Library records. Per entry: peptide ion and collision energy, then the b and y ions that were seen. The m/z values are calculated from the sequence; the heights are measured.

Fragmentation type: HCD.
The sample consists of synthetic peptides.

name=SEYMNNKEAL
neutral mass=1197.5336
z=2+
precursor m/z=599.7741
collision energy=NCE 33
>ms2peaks
132.102 37 "y1"
203.139 21 "y2"
217.082 100 "b2"
380.145 34 "b3"
460.277 17 "y4"
491.737 2 "y8^2"
498.708 1 "b8^2"
511.186 3 "b4"
574.320 13 "y5"
625.229 2 "b5"
688.362 32 "y6"
739.272 2 "b6"
819.403 25 "y7"
867.367 2 "b7"
982.466 20 "y8"
996.409 16 "b8"
1067.446 8 "b9"

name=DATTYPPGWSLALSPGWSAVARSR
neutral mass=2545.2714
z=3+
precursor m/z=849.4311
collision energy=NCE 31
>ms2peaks
175.119 1 "y1"
187.071 7 "b2"
262.151 1 "y2"
288.119 4 "b3"
389.167 3 "b4"
543.794 1 "y10^2"
552.230 1 "b5"
587.310 1 "y11^2"
643.852 1 "y12^2"
679.370 2 "y13^2"
735.912 2 "y14^2"
779.428 4 "y15^2"
872.468 2 "y16^2"
900.979 4 "y17^2"
949.505 17 "y18^2"
989.528 12 "y9"
998.032 100 "y19^2"
1079.563 10 "y20^2"
1086.580 1 "y10"
1130.087 5 "y21^2"
1180.611 1 "y22^2"

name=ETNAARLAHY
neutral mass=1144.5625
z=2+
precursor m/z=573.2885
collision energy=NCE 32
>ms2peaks
182.081 8 "y1"
231.098 9 "b2"
319.140 45 "y2"
345.140 4 "b3"
378.704 2 "b7^2"
390.177 6 "y3"
401.222 3 "y7^2"
414.222 2 "b8^2"
416.178 3 "b4"
458.243 12 "y8^2"
482.752 38 "b9^2"
503.261 3 "y4"
508.767 26 "y9^2"
643.316 10 "b6"
659.362 9 "y5"
730.399 28 "y6"
756.400 10 "b7"
801.437 27 "y7"
827.437 100 "b8"
915.480 49 "y8"
964.496 13 "b9"
1016.527 6 "y9"

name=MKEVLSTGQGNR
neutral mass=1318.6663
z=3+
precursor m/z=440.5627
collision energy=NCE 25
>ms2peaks
175.119 8 "y1"
237.625 8 "y4^2"
260.143 4 "b2"
266.135 4 "y5^2"
301.173 2 "b5^2"
316.659 23 "y6^2"
344.689 4 "b6^2"
346.183 72 "y3"
360.175 7 "y7^2"
474.242 48 "y4"
488.254 17 "b4"
531.263 100 "y5"
594.820 8 "y11^2"
601.338 26 "b5"
632.311 31 "y6"
688.370 18 "b6"
719.343 24 "y7"
789.417 3 "b7"
846.439 4 "b8"

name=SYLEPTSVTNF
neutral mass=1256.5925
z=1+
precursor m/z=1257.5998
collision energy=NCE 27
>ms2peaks
251.103 10 "b2"
280.129 3 "y2"
364.187 13 "b3"
381.177 6 "y3"
480.245 1 "y4"
493.229 19 "b4"
567.277 4 "y5"
590.282 2 "b5"
668.325 2 "y6"
691.330 8 "b6"
765.378 100 "y7"
778.362 10 "b7"
877.430 20 "b8"
894.420 8 "y8"
978.478 7 "b9"
1007.504 2 "y9"
1092.521 3 "b10"